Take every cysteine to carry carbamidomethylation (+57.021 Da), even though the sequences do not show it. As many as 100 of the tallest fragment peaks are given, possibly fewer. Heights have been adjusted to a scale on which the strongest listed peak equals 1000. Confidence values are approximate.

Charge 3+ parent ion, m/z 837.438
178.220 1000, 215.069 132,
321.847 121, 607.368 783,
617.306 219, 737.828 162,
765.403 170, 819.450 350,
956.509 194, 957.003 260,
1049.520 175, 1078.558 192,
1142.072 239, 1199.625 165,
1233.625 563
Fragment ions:
607.368 y5
1233.625 y11
819.450 y7
957.003 y16 2+ isotope
1142.072 y19 2+
617.306 y11 2+
956.509 y16 2+
1049.520 y9
Sequences that fit:
  INEEISVK(gg)HLPSTEPDPHVVR [good, 90%]
Mods: a diglycine remnant of ubiquitin on K8
Elemental formula: C109H176N32O36
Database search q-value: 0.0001
Precursor neutral mass: 2509.292 Da
Stretches of unproven order: I1-N2, E3-I5, S6-L10, P11-S12, T13-E14, P15-D16, P17-R21

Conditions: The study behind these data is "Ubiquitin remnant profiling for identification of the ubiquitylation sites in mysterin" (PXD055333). The sample was prepared from Homo sapiens. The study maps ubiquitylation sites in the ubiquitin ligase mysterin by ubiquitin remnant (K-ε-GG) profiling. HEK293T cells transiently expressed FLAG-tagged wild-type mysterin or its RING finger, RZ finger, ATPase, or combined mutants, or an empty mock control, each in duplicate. The digest was prepared with trypsin. MS/MS on Orbitrap Fusion Lumos, fragmentation by HCD.